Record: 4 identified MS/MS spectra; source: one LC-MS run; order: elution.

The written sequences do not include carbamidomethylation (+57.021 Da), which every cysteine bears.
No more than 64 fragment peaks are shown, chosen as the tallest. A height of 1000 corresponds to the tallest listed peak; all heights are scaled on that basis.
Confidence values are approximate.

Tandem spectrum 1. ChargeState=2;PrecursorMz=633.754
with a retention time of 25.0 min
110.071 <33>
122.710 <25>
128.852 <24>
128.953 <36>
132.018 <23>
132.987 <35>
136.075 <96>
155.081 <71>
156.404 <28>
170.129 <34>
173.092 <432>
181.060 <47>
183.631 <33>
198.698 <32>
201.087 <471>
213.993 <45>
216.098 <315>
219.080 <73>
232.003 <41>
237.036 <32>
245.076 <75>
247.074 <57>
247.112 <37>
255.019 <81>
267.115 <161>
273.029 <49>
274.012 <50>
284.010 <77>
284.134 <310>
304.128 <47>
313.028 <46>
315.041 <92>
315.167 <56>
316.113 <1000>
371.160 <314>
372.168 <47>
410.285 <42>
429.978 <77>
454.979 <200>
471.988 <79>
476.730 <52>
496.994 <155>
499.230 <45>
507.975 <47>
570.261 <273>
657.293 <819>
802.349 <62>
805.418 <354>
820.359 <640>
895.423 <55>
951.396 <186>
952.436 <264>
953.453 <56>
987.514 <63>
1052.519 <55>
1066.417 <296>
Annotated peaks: y2+ +HQ (284.134) | y4+ +QS (499.230) | y5+ +A (570.261) | y6+ +S (657.293) | y7+ +Y (820.359) | y8+ +M (951.396) | y9+ +D (1066.417) | b2+ +AE (201.087) | b3+ +D (316.113) | y7-H2O+ (802.349) | a2+ (173.092) | internal QS (216.098) | internal DM-CO (219.080) | internal ED (245.076) | internal DM (247.074) | immonium H (110.071) | immonium Y (136.075)
Top candidate: AEDMYSAQSHQ [firm]
Calculated monoisotopic mass: 1265.4983 Da
Bonds covered: 7 of 10
Protein: G-protein coupled receptor family C group 5 member C (GPRC5C, Q9NQ84)
Protein positions: 410-420

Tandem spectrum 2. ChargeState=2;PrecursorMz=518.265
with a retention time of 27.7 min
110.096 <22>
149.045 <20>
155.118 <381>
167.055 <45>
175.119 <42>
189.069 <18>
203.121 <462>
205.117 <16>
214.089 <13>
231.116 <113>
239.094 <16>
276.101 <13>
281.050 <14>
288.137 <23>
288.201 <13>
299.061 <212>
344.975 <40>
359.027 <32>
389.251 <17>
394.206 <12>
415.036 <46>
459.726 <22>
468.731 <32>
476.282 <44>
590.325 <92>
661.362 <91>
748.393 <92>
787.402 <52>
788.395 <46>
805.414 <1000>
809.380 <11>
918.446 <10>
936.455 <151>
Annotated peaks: y1+ +R (175.119) | y2+ +L (288.201) | y3+ +T (389.251) | y4+ +S (476.282) | y5+ +N (590.325) | y6+ +A (661.362) | y7+ +S (748.393) | y8+ +G (805.414) | y9+ +M (936.455) | y9++ (468.731) | b2+ +VM (231.116) | b3+ +G (288.137) | y8-H2O+ (787.402) | y8-NH3+ (788.395) | y8-H2O++ (394.206) | y9-H2O+ (918.446) | y9-H2O++ (459.726) | a2+ (203.121) | internal MG (189.069) | internal MGS (276.101)
Top candidate: VMGSANSTLR [firm]
Calculated monoisotopic mass: 1034.5179 Da
Bonds covered: 9 of 9
Protein: G-protein coupled receptor family C group 5 member C (GPRC5C, Q9NQ84)
Protein positions: 400-409

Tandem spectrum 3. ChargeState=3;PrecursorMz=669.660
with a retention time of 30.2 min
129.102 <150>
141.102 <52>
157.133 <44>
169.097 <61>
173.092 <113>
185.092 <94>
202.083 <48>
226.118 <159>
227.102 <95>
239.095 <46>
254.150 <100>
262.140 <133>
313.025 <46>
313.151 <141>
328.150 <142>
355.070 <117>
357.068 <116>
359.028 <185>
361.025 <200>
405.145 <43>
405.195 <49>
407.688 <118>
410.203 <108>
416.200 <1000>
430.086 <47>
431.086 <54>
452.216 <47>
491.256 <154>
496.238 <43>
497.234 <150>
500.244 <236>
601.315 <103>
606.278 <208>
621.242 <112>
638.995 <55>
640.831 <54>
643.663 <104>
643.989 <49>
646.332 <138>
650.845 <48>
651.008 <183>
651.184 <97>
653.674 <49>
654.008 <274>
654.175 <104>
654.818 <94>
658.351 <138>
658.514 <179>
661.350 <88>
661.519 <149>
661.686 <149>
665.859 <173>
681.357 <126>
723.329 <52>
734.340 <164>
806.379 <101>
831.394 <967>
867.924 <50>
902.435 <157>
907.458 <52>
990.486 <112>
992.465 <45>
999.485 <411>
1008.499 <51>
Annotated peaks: y4+ (491.256) | y5+ +N[+0.9840] (606.278) | y6+ +Q (734.340) | y7+ +P (831.394) | y7++ (416.200) | y8+ +A (902.435) | y9+ +P (999.485) | y9++ (500.244) | b7+ (681.357) | b9+ +PE (907.458) | b10+ +T (1008.499) | y7-NH3++ (407.688) | y12-H2O++ (654.818) | b10-H2O+ (990.486) | a2+ (157.133) | internal AP-CO (141.102) | internal AP (169.097) | internal PS (185.092) | internal PQ (226.118) | internal PE (227.102) | internal SPQ (313.151) | internal PET (328.150) | internal PSPQ (410.203) | internal PETPA (496.238) | internal PSPQS (497.234)
Top candidate: LAPSPQSPETPAPQN[+0.9840]QTSR [good]
Calculated monoisotopic mass: 2005.9705 Da
Bonds covered: 8 of 18
Protein: Protein Z-dependent protease inhibitor (SERPINA10, Q9UK55)
Protein positions: 22-40

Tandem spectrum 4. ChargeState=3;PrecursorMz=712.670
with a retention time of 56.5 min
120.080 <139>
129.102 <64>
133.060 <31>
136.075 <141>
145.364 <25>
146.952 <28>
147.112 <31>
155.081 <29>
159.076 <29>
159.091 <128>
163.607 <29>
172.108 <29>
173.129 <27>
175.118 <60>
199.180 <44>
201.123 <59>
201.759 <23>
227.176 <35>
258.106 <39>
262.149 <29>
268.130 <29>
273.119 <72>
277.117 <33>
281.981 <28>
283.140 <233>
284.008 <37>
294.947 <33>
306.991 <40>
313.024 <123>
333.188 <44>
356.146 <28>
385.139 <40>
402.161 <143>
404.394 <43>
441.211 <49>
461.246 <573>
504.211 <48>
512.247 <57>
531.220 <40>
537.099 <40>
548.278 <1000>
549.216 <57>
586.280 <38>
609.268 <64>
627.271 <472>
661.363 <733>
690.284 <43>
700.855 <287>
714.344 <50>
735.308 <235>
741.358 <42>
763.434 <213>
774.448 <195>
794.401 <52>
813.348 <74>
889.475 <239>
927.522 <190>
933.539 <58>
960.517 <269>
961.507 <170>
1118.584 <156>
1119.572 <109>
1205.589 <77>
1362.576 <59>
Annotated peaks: y1+ +R (175.118) | y2+ +S (262.149) | y3+ +A (333.188) | y5+ +GA (461.246) | y6+ +S (548.278) | y7+ +L (661.363) | y8+ +I (774.448) | y9+ +D (889.475) | y10+ +A (960.517) | y12+ +SA (1118.584) | y16++ (794.401) | b3+ +SGQ (273.119) | b4+ +E (402.161) | b6+ +FW (735.308) | b13+ (1362.576) | b4-NH3+ (385.139) | b5-H2O+ (531.220) | internal PG (155.081) | internal SA (159.076) | internal LS-CO (173.129) | internal IL-CO (199.180) | internal LS (201.123) | internal IL (227.176) | internal QE (258.106) | internal EF (277.117) | immonium F (120.080) | immonium W (159.091)
Top candidate: SGQEFWPGQ[+0.9840]SAADILSGAASR [good] or SGQEFWPGQSAADILSGAASR picked at isotope +1 [speculative]
Calculated monoisotopic mass: 2134.9920 Da
Bonds covered: 14 of 20
Protein: GDP-fucose protein O-fucosyltransferase 2 (POFUT2, Q9Y2G5)
Protein positions: 22-42

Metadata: Sample origin: Homo sapiens. Peptides were fragmented with HCD.